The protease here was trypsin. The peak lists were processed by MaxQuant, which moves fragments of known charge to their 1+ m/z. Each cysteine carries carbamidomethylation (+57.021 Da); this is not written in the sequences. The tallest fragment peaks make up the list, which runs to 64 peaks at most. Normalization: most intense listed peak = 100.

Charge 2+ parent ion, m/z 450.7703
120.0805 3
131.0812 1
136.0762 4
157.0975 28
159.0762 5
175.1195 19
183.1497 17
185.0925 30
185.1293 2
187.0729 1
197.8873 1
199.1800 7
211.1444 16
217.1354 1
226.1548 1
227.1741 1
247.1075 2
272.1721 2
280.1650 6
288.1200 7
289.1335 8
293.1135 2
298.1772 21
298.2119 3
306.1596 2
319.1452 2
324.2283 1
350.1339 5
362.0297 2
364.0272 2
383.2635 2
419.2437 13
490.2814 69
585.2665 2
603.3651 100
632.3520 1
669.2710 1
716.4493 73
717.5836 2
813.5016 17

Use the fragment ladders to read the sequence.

The precursor, m/z 450.7703 with charge state 2+, has neutral mass 899.526 Da.

y series, reading in from the C-terminus, initial value water plus a proton (19.018):
y1 175.1195: +156.1017 = R
y2 306.1596: +131.0401 = M
y3 419.2437: +113.0841 = L/I
y4 490.2814: +71.0377 = A
y5 603.3651: +113.0837 = L/I
y6 716.4493: +113.0842 = L/I
y7 813.5016: +97.0523 = P
Spacing between the final y ion and MH+: 87.03 = S

The b series is read from the N-terminus and starts from a proton (1.007):
b2 185.0925: +184.0852 = a gap consistent with P + S
b3 298.1772: +113.0847 = L/I

The assignment is SPLLAIMR, and calculation gives its mass as 899.526 Da. The masses do not tell L from I, so that choice is not read from the ladders.

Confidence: secure, 99%
Peaks accounted for:
603.3651,y5+
716.4493,y6+
490.2814,y4+
185.0925,b2+
157.0975,a2+
298.1772,b3+
175.1195,y1+
813.5016,y7+
183.1497,int. PL-CO
211.1444,int. PL
419.2437,y3+
289.1335,y2-NH3+
199.1800,int. LL-CO
280.1650,b3-H2O+
298.2119,int. LLA
306.1596,y2+
185.1293,int. LA
324.2283,int. PLL
227.1741,int. LL